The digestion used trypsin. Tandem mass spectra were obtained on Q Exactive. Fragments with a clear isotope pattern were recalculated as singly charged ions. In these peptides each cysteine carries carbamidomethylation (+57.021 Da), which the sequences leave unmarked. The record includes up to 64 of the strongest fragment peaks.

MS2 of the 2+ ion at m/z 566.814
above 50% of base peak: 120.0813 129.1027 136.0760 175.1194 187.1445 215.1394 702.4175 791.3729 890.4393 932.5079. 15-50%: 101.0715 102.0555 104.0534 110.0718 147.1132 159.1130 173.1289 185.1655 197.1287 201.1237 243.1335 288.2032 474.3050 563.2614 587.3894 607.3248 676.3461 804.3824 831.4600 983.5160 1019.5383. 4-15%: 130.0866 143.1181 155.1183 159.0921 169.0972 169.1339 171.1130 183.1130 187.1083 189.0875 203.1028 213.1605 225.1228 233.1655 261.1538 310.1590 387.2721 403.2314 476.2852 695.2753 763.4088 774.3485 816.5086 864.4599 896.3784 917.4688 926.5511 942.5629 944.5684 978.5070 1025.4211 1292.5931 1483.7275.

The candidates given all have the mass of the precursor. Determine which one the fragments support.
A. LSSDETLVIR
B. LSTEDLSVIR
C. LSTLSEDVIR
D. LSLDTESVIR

Answer: B
Ion types: b and y; matched: 6 for A, 10 for B, 7 for C and 7 for D.

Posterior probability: 99%
Peaks accounted for: 102.0555 is immonium E | 173.1289 is a2 | 175.1194 is y1 | 183.1130 is b2-18 | 201.1237 is b2 | 288.2032 is y2 | 387.2721 is y3 | 474.3050 is y4 | 587.3894 is y5 | 702.4175 is y6 | 831.4600 is y7 | 932.5079 is y8 | 1019.5383 is y9